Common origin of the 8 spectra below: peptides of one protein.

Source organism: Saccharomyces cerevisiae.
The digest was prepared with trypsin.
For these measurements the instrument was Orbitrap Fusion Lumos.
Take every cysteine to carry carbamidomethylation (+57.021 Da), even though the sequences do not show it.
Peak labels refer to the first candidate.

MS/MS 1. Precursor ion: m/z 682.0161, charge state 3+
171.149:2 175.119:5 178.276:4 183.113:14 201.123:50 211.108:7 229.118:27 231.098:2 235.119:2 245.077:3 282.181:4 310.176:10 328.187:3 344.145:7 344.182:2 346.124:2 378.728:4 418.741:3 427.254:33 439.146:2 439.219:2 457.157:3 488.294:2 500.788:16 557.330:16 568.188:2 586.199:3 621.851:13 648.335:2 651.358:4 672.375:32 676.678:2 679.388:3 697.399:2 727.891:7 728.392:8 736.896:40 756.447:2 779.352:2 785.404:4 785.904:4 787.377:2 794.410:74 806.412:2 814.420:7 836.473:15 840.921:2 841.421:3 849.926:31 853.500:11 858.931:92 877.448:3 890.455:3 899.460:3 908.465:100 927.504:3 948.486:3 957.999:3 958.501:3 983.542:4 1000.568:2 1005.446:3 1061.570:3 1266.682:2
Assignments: 175.12 (y1), 201.12 (a2), 211.11 (b2-H2O), 229.12 (b2), 231.10 (internal ET), 245.08 (internal ED), 310.18 (b3-H2O), 328.19 (b3), 344.15 (internal VED), 344.18 (internal TEL), 346.12 (internal DET), 378.73 (y6++), 418.74 (y7-NH3++), 427.25 (y7++), 439.22 (b4-H2O), 500.79 (y8++), 557.33 (y9++), 621.85 (y10++), 672.38 (y11++), 679.39 (internal PPNLTR), 727.89 (y12-H2O++), 728.39 (y12-H2O++ iso1), 736.90 (y12++), 756.45 (y6), 785.40 (y13-H2O++), 785.90 (y13-NH3++), 794.41 (y13++), 836.47 (y7-NH3), 849.93 (y14-H2O++), 853.50 (y7), 858.93 (y14++), 899.46 (y15-H2O++), 908.47 (y15++), 958.00 (y16++), 958.50 (y16++ iso1), 983.54 (y8-NH3), 1000.57 (y8)
Suggested sequence: EVVEDETELFPPNLTRR (prob. 99%)

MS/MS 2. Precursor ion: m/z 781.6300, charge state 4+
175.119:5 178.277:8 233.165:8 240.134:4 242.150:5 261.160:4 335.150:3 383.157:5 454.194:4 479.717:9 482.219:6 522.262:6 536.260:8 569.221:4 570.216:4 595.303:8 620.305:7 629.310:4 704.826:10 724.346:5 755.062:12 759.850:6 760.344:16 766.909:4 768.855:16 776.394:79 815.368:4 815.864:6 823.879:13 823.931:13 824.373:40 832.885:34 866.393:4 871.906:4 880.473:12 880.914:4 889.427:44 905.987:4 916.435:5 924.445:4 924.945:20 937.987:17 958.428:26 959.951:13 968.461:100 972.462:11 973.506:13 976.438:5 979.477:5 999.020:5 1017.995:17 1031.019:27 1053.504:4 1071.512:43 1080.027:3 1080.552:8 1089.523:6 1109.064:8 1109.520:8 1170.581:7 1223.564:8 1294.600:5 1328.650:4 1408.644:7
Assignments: 175.12 (y1), 233.17 (a2), 242.15 (internal LQ), 261.16 (b2), 335.15 (y2), 482.22 (y3), 595.30 (y4), 704.83 (y11++), 724.35 (y5), 759.85 (y12-H2O++), 760.34 (y12-NH3++), 768.86 (y12++), 823.88 (y13-H2O++), 824.37 (y13-NH3++), 832.89 (y13++), 880.91 (y14-NH3++), 889.43 (y14++), 916.44 (y15-NH3++), 924.95 (y15++), 958.43 (b9-H2O), 959.95 (y16-NH3++), 968.46 (y16++), 972.46 (y7), 976.44 (b9), 1018.00 (y17++), 1071.51 (b10-H2O), 1089.52 (b10), 1109.52 (y8), 1170.58 (b11-H2O), 1223.56 (y9), 1294.60 (y10), 1328.65 (b13-H2O), 1408.64 (y11)
Suggested sequence: FLQGTQADDLVSAIQQNANHFTELFCR (prob. 99%)

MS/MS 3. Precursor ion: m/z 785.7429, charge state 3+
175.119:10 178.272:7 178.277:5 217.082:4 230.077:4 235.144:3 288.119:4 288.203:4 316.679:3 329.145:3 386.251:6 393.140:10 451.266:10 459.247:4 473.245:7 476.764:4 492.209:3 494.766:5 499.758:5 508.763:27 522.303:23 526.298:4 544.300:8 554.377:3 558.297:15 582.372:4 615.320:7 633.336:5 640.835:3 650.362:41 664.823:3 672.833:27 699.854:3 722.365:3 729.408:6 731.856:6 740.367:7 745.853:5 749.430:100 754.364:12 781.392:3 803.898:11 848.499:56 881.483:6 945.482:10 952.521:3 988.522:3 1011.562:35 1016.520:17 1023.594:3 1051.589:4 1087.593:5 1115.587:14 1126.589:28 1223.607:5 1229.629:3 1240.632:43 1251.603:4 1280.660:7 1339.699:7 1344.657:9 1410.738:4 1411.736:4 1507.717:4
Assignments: 175.12 (y1), 217.08 (internal SE), 230.08 (internal ND), 288.12 (internal SEA), 288.20 (y2), 329.15 (internal VND), 386.25 (b3), 393.14 (internal NDY), 451.27 (y3), 473.25 (b8++), 492.21 (internal VNDY), 499.76 (b9-H2O++), 508.76 (b9++), 522.30 (y4), 554.38 (a5), 558.30 (b10++), 582.37 (b5), 615.32 (b11++), 633.34 (y5-NH3), 650.36 (y5), 672.83 (b12++), 729.41 (b6), 745.85 (b13-NH3++), 749.43 (y6), 754.36 (b13++), 803.90 (b14++), 848.50 (y7), 881.48 (b8-CH4SO), 945.48 (b8), 952.52 (b9-CH4SO), 988.52 (a9), 1011.56 (y8), 1016.52 (b9), 1051.59 (b10-CH4SO), 1087.59 (a10), 1115.59 (b10), 1126.59 (y9), 1223.61 (y10-NH3), 1229.63 (b11), 1240.63 (y10), 1280.66 (b12-CH4SO), 1339.70 (y11), 1344.66 (b12), 1410.74 (y12), 1411.74 (y12 iso1), 1507.72 (b13)
Suggested sequence: TKRPVM[Oxidation]SEAVNDYVVQAYIR (prob. 99%)

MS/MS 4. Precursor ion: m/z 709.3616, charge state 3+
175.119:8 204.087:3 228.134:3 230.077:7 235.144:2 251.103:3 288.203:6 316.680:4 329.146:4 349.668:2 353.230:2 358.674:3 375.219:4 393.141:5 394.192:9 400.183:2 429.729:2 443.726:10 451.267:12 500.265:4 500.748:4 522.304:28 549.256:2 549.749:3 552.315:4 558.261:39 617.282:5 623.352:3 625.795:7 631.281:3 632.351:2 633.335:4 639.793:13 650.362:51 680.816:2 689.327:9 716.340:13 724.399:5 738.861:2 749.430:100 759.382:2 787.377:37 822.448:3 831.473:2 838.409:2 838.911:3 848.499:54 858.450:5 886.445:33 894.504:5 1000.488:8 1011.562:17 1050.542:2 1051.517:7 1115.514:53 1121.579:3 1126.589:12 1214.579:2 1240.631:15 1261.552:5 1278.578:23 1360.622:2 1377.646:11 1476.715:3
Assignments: 175.12 (y1), 228.13 (internal VQ), 230.08 (internal ND), 288.20 (y2), 329.15 (internal VND), 349.67 (b6-H2O++), 353.23 (b3), 358.67 (b6++), 375.22 (y6++), 393.14 (internal NDY), 394.19 (b7++), 400.18 (internal AVND), 443.73 (b8++), 451.27 (y3), 500.27 (b4), 500.75 (b9++), 522.30 (y4), 549.26 (b10-H2O++), 549.75 (b10-NH3++), 558.26 (b10++), 631.28 (b11-NH3++), 633.34 (y5-NH3), 639.79 (b11++), 650.36 (y5), 680.82 (b12-NH3++), 689.33 (b12++), 716.34 (b6), 738.86 (b13++), 749.43 (y6), 759.38 (a7), 787.38 (b7), 822.45 (b8-CH4SO), 831.47 (y7-NH3), 838.41 (b15++), 838.91 (b15++ iso1), 848.50 (y7), 858.45 (a8), 886.45 (b8), 1000.49 (b9), 1011.56 (y8), 1051.52 (b10-CH4SO), 1115.51 (b10), 1126.59 (y9), 1214.58 (b11-CH4SO), 1240.63 (y10), 1261.55 (b11-NH3), 1278.58 (b11), 1360.62 (b12-NH3), 1377.65 (b12), 1476.72 (b13)
Suggested sequence: RPVM[Oxidation]SEAVNDYVVQAYIR (prob. 99%)

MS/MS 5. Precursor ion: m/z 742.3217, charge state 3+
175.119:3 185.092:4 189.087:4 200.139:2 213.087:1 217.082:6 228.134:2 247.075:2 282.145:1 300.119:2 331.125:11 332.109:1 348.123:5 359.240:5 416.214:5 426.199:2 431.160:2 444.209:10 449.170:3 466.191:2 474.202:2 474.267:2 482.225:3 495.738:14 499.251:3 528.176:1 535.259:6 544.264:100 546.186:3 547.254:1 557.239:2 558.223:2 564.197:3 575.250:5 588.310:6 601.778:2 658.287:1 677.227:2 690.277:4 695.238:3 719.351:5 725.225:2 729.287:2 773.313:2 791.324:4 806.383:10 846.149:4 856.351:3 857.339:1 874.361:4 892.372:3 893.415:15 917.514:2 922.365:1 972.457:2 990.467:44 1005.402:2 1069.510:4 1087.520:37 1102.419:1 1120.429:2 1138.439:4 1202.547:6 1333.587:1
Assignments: 175.12 (y1), 185.09 (internal PS), 189.09 (a2), 200.14 (internal NL-CO), 213.09 (internal DP), 217.08 (b2), 228.13 (internal NL), 247.08 (internal MD), 282.15 (internal PPS), 331.13 (b3), 348.12 (internal MDT), 359.24 (y3), 416.21 (a4), 426.20 (b4-H2O), 444.21 (b4), 449.17 (internal MDTT), 474.20 (internal NLMD), 474.27 (y4), 495.74 (y9++), 535.26 (y10-H2O++), 544.26 (y10++), 547.25 (a5), 557.24 (b5-H2O), 558.22 (b5-NH3), 575.25 (b5), 588.31 (y5), 601.78 (y11++), 658.29 (y12-H2O++), 690.28 (b6), 719.35 (y6), 773.31 (b7-H2O), 791.32 (b7), 806.38 (y7), 874.36 (b8-H2O), 892.37 (b8), 893.42 (y8), 972.46 (y9-H2O), 990.47 (y9), 1005.40 (b9-H2O), 1069.51 (y10-H2O), 1087.52 (y10), 1120.43 (b10-H2O), 1138.44 (b10), 1202.55 (y11), 1333.59 (y12)
Suggested sequence: SENLMDTTMDPPSSMNDALR (prob. 99%)

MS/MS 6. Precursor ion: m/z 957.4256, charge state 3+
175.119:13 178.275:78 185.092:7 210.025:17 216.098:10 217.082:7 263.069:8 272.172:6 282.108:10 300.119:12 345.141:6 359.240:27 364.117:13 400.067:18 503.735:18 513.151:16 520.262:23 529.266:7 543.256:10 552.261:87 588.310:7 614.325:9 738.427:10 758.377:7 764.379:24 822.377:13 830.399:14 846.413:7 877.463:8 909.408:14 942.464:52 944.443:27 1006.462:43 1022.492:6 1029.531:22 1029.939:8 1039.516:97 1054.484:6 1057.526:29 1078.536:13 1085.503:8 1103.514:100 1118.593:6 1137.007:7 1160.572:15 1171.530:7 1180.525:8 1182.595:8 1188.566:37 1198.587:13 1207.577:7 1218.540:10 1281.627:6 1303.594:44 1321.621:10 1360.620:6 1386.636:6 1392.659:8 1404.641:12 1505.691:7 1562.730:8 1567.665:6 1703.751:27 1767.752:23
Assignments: 175.12 (y1), 185.09 (internal PS), 216.10 (b2), 217.08 (internal SE), 263.07 (internal M[Oxidation]D), 345.14 (b3), 359.24 (y3), 364.12 (internal TM[Oxidation]D), 503.74 (y9++), 520.26 (b9-H2O++), 529.27 (b9++), 543.26 (y10-H2O++), 552.26 (y10++), 588.31 (y5), 614.33 (b5), 758.38 (y7-CH4SO), 822.38 (y7), 830.40 (b7), 909.41 (y8), 942.46 (y9-CH4SO), 944.44 (b8), 1006.46 (y9), 1029.53 (a9), 1039.52 (b9-H2O), 1057.53 (b9), 1085.50 (y10-H2O), 1103.51 (y10), 1160.57 (a10), 1171.53 (b10-NH3), 1188.57 (b10), 1218.54 (y11), 1303.59 (b11), 1386.64 (b12-H2O), 1404.64 (b12), 1505.69 (b13), 1567.67 (y14), 1703.75 (b15-CH4SO), 1767.75 (b15)
Suggested sequence: TNEIRSENLMDTTM[Oxidation]DPPSSM[Oxidation]NDALR (prob. 99%)

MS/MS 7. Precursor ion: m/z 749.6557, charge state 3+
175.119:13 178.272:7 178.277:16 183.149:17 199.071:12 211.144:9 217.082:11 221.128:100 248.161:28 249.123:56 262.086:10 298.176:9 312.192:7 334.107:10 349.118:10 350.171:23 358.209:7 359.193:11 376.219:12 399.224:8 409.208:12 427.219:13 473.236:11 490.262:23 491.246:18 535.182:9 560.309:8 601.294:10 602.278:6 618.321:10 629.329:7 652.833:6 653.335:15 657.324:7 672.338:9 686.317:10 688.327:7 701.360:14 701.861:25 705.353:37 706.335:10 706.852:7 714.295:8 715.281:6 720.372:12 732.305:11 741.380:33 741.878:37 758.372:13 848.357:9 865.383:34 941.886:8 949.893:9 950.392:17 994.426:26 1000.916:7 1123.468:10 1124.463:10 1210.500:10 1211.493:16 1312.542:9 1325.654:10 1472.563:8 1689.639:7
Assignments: 183.15 (internal PL-CO), 199.07 (internal SE-H2O), 211.14 (internal PL), 217.08 (internal SE), 221.13 (a2), 248.16 (y2), 249.12 (b2), 262.09 (internal CT), 298.18 (internal PLS), 312.19 (internal TPL), 349.12 (internal CTS), 350.17 (b3), 358.21 (y3-H2O), 359.19 (y3-NH3), 376.22 (y3), 399.22 (internal TPLS), 427.22 (internal PLSE), 473.24 (y4-NH3), 490.26 (y4), 560.31 (b5), 601.29 (y5-NH3), 618.32 (y5), 629.33 (b6-H2O), 688.33 (y6-NH3), 705.35 (y6), 758.37 (b7-H2O), 848.36 (y7-NH3), 865.38 (y7), 994.43 (y8), 1123.47 (y9), 1124.46 (y9 iso1), 1210.50 (y10)
Suggested sequence: TFTPLSECTSEECSQNQTK (prob. 99%)

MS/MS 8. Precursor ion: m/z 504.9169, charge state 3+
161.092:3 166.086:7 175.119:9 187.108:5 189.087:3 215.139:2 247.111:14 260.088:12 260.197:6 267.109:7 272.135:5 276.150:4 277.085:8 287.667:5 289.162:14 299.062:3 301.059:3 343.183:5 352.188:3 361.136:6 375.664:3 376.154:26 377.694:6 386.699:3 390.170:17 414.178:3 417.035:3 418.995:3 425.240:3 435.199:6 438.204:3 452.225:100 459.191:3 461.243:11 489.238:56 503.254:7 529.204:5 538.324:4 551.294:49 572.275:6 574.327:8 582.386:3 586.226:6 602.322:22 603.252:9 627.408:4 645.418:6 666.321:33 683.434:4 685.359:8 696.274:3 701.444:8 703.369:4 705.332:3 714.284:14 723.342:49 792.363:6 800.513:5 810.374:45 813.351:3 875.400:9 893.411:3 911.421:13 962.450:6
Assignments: 161.09 (internal TS-CO), 175.12 (y1), 189.09 (internal TS), 215.14 (internal IT), 247.11 (b2), 260.09 (internal SGD), 272.14 (y2-NH3), 276.15 (y4++), 277.09 (internal M[Oxidation]E), 289.16 (y2), 361.14 (internal TSGD), 376.15 (b3), 390.17 (internal M[Oxidation]EL), 425.24 (b4-CH4SO), 435.20 (y3-NH3), 452.23 (y3), 461.24 (a4), 489.24 (b4), 503.25 (internal M[Oxidation]ELI), 538.32 (b5-CH4SO), 551.29 (y4), 574.33 (a5), 602.32 (b5), 666.32 (y5), 685.36 (b6-H2O), 703.37 (b6), 705.33 (y6-H2O), 723.34 (y6), 792.36 (y7-H2O), 810.37 (y7), 893.41 (y8-H2O), 911.42 (y8), 962.45 (b9)
Suggested sequence: VM[Oxidation]ELITSGDVYNR (prob. 99%)

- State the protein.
  DNA replication licensing factor MCM7 (MCM7, P38132).

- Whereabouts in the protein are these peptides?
  FLQGTQADDLVSAIQQNANHFTELFCR (93-119), TNEIRSENLMDTTMDPPSSMNDALR (158-182), SENLMDTTMDPPSSMNDALR (163-182), EVVEDETELFPPNLTRR (183-199), TFTPLSECTSEECSQNQTK (277-295), VMELITSGDVYNR (401-413), TKRPVMSEAVNDYVVQAYIR (647-666), RPVMSEAVNDYVVQAYIR (649-666).

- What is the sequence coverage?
  Coverage = 121/845 residues = 14%.